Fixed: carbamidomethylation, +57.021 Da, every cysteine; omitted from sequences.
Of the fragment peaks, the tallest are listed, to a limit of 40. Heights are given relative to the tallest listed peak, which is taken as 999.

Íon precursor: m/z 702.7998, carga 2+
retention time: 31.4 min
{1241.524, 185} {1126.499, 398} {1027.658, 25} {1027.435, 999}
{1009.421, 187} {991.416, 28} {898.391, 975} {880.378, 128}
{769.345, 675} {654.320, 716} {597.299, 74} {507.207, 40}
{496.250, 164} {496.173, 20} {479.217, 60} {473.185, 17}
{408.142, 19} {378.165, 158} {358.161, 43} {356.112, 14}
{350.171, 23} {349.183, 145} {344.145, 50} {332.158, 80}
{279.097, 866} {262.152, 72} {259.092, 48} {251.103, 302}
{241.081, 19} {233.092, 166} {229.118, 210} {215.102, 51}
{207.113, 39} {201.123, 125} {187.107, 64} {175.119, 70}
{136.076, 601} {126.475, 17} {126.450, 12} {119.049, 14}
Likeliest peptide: YDVEEDGTFSSR - very high
Elemental formula: C59H85N15O25
Theoretical neutral mass: 1403.5841 Da
Mass error: +0.7 ppm
Bonds covered: 11 of 11
Measured neutral mass: 1403.585 Da
Stretches of unproven order: none
Ion assignments: Y immonium at 136.076, y1 at 175.119, internal DV-CO at 187.107, internal VE-CO at 201.123, internal DV at 215.102, internal VE at 229.118, internal EE-H2O at 241.081, a2 at 251.103, internal EE at 259.092, y2 at 262.152, b2 at 279.097, y3-NH3 at 332.158, internal DVE at 344.145, y3 at 349.183, a3 at 350.171, internal VEE at 358.161, b3 at 378.165, internal DVEE at 473.185, y4 at 496.250, b4 at 507.207, y5 at 597.299, y6 at 654.320, y7 at 769.345, y8-H2O at 880.378, y8 at 898.391, y9-H2O at 1009.421, y9 at 1027.435, y10 at 1126.499, y11 at 1241.524

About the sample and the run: The material is from Sordaria macrospora. Sample details: strain: R19027 (wild type); genotype: wild type; genome: PRJNA391581; material: mycelium; time: 7 days; medium: BMM liquid medium; method: trypsin digestion, pH 8. Proteolytic enzyme: trypsin.